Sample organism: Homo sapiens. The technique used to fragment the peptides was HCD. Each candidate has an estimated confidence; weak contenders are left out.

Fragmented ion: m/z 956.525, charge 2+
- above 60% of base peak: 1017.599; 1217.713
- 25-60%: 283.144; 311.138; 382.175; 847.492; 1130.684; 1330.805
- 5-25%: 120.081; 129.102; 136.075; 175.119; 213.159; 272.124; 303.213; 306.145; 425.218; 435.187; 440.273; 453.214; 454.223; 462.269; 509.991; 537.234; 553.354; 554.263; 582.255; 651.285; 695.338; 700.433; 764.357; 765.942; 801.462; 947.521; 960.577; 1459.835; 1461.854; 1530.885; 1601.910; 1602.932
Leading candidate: FYAAEISIGLFFLHKR (very high)
Molecular formula: C94H138N22O21; Explained intensity: 89%; Protein match: Protein kinase C alpha type (PRKCA, P17252); Species: Homo sapiens; Observed mass: 1911.035 Da; Order taken from the database: F1-Y2
Ions assigned: imm. F = 120.08 | imm. Y = 136.08 | y1 = 175.12 | internal AAE = 272.12 | a2 = 283.14 | y2 = 303.21 | internal YAA = 306.15 | b2 = 311.14 | b3 = 382.18 | a4 = 425.22 | internal YAAE = 435.19 | y3 = 440.27 | b4 = 453.21 | y4 = 553.35 | a5 = 554.26 | b5 = 582.26 | b6 = 695.34 | b7-H2O = 764.36 | y13^2+ = 765.94 | y14^2+ = 801.46 | y6 = 847.49 | parent-H2O^2+ = 947.52 | y7 = 960.58 | y8 = 1017.60 | y9 = 1130.68 | y10 = 1217.71 | y11 = 1330.81 | y12 = 1459.84 | y13 = 1530.89 | y14 = 1601.91